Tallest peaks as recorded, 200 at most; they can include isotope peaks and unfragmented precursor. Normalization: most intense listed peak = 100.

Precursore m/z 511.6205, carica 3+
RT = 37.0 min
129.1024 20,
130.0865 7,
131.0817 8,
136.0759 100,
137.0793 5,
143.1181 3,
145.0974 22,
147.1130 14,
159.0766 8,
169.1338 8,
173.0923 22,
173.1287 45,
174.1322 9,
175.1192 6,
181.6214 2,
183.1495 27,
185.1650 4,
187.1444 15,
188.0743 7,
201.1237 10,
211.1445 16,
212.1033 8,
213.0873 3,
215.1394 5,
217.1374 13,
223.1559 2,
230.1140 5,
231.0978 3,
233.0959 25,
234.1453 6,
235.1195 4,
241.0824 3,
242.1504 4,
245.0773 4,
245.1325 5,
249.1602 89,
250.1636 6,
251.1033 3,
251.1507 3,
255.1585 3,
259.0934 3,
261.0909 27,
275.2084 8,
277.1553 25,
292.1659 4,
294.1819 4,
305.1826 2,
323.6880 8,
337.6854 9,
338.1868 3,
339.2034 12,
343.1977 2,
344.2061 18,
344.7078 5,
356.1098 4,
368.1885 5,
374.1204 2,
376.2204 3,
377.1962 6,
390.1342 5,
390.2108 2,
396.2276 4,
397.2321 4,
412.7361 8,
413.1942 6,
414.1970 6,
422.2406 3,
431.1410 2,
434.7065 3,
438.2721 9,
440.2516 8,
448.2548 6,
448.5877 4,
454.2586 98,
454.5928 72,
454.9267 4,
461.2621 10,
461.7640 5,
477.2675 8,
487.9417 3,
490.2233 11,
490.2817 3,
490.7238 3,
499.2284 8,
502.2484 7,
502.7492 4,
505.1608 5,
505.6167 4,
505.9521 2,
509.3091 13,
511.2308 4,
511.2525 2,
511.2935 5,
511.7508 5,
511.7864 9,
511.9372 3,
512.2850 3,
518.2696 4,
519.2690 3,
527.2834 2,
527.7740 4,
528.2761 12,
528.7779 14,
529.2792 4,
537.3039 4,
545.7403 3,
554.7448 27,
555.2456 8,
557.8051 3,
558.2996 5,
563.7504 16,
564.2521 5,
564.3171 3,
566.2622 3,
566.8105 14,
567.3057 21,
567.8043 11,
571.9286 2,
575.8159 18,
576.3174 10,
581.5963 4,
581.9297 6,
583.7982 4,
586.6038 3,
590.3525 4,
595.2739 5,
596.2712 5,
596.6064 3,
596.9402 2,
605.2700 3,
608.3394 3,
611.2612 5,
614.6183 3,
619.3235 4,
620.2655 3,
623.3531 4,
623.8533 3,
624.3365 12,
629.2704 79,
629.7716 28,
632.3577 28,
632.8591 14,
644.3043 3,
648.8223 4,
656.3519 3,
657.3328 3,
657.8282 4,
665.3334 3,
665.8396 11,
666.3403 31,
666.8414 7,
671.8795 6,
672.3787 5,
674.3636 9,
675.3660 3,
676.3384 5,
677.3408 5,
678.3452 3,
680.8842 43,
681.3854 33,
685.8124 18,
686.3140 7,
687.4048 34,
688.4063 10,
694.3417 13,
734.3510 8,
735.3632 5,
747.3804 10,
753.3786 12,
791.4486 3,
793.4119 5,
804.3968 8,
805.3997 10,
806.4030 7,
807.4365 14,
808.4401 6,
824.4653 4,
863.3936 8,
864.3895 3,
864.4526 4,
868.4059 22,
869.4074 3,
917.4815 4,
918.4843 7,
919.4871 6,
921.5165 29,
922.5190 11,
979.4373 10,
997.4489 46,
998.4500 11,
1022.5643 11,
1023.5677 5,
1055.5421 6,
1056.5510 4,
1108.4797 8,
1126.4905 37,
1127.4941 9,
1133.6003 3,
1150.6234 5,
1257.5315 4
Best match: ATPLQTPHPLTAASK, near certain
Chemical formula: C68H113N19O21
Monoisotopic mass: 1531.8358 Da
Precursor error: +2.5 ppm
Order not shown by the fragments: none
Fragment annotation: y1 +K = 147.1130 | y2 +S = 234.1453 | y3 +A = 305.1826 | y4 +A = 376.2204 | y5 +T = 477.2675 | y6 +L = 590.3525 | y7 +P = 687.4048 | y7++ = 344.2061 | y8 +H = 824.4653 | y8++ = 412.7361 | y9 +P = 921.5165 | y9++ = 461.2621 | y10 +T = 1022.5643 | y11 +Q = 1150.6234 | y11++ = 575.8159 | y12++ +L = 632.3577 | y13++ +P = 680.8842 | y13+++ = 454.2586 | y14+++ +T = 487.9417 | b2 +AT = 173.0923 | y1-H2O = 129.1024 | y1-NH3 = 130.0865 | y8-NH3 = 807.4365 | y11-NH3 = 1133.6003 | y11-H2O++ = 566.8105 | y11-NH3++ = 567.3057 | y12-H2O++ = 623.3531 | y13-H2O++ = 671.8795 | a2 = 145.0974 | a3 = 242.1504 | precursor-H2O+++ = 505.6167 | internal AAS-H2O = 212.1033 | internal AAS = 230.1140 | internal PLQ = 339.2034 | internal LQT = 343.1977 | internal TPLQ = 440.2516 | internal PLQTP = 537.3039 | internal PLQTPH = 674.3636 | y7++ isotope = 344.7078 | y13+++ isotope = 454.5928 | y13+++ 2nd isotope = 454.9267 | y9++ isotope = 461.7640 | precursor-H2O+++ isotope = 505.9521 | y11-NH3++ isotope = 567.8043 | y11++ isotope = 576.3174 | y12-H2O++ isotope = 623.8533 | y12++ isotope = 632.8591 | y13-H2O++ isotope = 672.3787 | internal PLQTPH isotope = 675.3660 | y13++ isotope = 681.3854 | y7 isotope = 688.4063 | y8-NH3 isotope = 808.4401 | y9 isotope = 922.5190 | y10 isotope = 1023.5677
Probable co-eluting peptide: YLMEEDEDAYKK (3+, m/z 511.90): y2 = 275.2084 | b2 = 277.1553 | y3 = 438.2721 | y4 = 509.3091 | y5 = 624.3365 | y6 = 753.3786 | y7 = 868.4059 | y8 = 997.4489 | y9 = 1126.4905 | y10 = 1257.5315

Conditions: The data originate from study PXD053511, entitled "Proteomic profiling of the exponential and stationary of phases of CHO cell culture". The sample was taken from Cricetulus griseus. Sample conditions: strain: CHO-K1GS (non-antibody producing); material: cell pellet; medium: CD FortiCHO with 4 mM L-glutamine; treatment: cycloheximide before harvest; dose: 100 µg/ml for 5 min; time: 96 h (exponential phase). The digest was prepared with trypsin. Instrument: Orbitrap Eclipse, HCD.